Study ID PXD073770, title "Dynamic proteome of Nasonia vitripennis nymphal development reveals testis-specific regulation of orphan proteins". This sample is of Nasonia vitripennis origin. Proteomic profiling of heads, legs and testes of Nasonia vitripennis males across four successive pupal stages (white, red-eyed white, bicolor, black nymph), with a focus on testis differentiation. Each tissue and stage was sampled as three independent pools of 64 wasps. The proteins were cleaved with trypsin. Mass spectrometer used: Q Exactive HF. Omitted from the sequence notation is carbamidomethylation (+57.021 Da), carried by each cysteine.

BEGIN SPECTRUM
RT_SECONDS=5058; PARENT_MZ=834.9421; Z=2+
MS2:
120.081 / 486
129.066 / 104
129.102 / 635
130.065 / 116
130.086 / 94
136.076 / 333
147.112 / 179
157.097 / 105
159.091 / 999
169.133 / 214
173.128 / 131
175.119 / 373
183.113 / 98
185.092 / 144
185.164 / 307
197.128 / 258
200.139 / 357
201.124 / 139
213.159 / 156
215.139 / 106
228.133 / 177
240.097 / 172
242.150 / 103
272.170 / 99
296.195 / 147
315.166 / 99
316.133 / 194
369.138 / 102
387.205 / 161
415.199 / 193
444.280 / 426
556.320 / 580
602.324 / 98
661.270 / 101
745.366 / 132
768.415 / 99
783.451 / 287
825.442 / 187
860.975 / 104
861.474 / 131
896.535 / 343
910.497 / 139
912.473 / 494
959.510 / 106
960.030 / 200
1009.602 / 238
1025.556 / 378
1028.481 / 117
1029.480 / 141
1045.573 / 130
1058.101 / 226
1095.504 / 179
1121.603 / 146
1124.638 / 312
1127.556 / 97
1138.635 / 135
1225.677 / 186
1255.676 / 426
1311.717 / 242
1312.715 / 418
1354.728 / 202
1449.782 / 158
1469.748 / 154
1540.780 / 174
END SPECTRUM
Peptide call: KADESLISGWLFFR (confidence 0.99)
Formula: C79H117N19O21; Monoisotopic mass: 1667.8671 Da; Error: +1.5 ppm; Backbone bonds with an ion: 10 of 13; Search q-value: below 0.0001; Organism: Nasonia vitripennis
Labelled peaks: 120.08 [immonium F] | 159.09 [immonium W] | 175.12 [y1] | 183.11 [b2-NH3] | 200.14 [b2] | 315.17 [b3] | 768.42 [y5] | 825.44 [y6] | 912.47 [y7] | 1025.56 [y8] | 1121.60 [y9-NH3] | 1138.64 [y9] | 1225.68 [y10] | 1354.73 [y11] | 1469.75 [y12] | 1540.78 [y13]